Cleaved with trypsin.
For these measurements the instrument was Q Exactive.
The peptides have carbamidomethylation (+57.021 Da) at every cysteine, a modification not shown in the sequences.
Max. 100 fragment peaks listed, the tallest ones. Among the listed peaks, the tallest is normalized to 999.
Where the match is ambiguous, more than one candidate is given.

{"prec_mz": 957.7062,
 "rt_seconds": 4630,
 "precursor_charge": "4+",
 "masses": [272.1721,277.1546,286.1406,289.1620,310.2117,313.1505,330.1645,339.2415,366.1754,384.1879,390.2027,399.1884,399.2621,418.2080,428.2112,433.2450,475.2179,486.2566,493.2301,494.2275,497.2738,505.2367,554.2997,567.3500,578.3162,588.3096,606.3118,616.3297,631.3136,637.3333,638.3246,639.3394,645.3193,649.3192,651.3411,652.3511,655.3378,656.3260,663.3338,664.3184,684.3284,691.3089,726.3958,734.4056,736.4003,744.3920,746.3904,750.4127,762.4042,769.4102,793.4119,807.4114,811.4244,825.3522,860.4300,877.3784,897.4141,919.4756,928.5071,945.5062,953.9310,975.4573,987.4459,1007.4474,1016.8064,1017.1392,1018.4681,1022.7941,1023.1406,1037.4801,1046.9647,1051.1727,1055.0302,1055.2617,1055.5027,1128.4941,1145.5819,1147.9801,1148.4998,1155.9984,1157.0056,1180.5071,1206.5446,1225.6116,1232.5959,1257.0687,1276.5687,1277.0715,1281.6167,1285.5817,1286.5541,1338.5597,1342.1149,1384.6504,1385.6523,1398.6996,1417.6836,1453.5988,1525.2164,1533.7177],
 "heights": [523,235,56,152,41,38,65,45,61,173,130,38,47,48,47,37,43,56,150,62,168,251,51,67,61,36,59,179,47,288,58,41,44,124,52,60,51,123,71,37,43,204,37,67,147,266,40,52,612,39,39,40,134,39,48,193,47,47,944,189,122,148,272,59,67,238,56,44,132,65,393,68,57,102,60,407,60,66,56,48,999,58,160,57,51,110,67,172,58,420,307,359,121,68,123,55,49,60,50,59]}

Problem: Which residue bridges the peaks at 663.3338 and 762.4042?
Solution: The observed gap, 99.0704, agrees with the residue mass of valine (V), 99.0684.

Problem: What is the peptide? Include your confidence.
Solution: YLTDLGVPASQLGTVGYGETRPVN(+0.98)SASSEDAWSENR
ID confidence: high
Alternative assignments: none found

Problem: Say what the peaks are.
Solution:
y21^2+: 1157.0056
b7: 762.4042
y24^2+: 1285.5817
y20^2+: 1128.4941
y19^2+: 1046.9647
y12: 1338.5597
b7-H2O: 744.3920
y4: 505.2367
b2: 277.1546
y5: 691.3089
y7: 877.3784
internal PASQ: 384.1879
y24-NH3^2+: 1277.0715
internal PASQL: 497.2738
y22^2+: 1206.5446
y2: 289.1620
b4: 493.2301
y17^2+: 953.9310
y25^2+: 1342.1149
y23^2+: 1257.0687
b6: 663.3338
y24-H2O^2+: 1276.5687
a7: 734.4056
internal LTD: 330.1645
a5: 578.3162
b11: 1145.5819
y13: 1453.5988
b5: 606.3118
b30^2+: 1533.7177
internal DLG: 286.1406
y21-NH3^2+: 1148.4998
y18^2+: 1018.4681
b30-NH3^2+: 1525.2164
y3: 418.2080
y29^3+: 1022.7941
b6-H2O: 645.3193
b4-H2O: 475.2179
y15^2+: 825.3522
internal PVN(+0.98)S: 399.1884
b5-H2O: 588.3096

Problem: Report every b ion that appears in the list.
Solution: b2, b4, b5, b6, b7, b11 and b30.

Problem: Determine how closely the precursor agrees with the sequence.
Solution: The deviation from the calculated m/z of 957.7053 is +0.9 ppm.

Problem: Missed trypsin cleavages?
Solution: Missed sites: 0.